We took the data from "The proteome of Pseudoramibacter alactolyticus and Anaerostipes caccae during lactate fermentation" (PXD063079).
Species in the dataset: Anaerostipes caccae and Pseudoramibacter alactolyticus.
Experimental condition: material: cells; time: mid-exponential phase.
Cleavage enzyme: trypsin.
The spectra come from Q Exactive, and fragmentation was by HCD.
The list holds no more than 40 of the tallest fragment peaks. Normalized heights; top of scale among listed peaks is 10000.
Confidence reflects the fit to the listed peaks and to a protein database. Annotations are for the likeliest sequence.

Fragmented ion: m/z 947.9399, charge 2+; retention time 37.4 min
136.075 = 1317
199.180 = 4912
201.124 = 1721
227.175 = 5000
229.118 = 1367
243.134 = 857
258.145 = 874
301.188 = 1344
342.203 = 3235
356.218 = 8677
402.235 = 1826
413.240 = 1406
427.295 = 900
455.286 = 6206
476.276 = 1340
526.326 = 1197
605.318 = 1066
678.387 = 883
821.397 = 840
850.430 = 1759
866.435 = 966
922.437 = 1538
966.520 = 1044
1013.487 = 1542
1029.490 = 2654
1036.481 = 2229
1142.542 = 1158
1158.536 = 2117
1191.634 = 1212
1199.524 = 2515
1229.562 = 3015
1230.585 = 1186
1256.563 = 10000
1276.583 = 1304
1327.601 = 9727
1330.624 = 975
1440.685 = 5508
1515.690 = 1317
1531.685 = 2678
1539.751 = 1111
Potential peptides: unidentified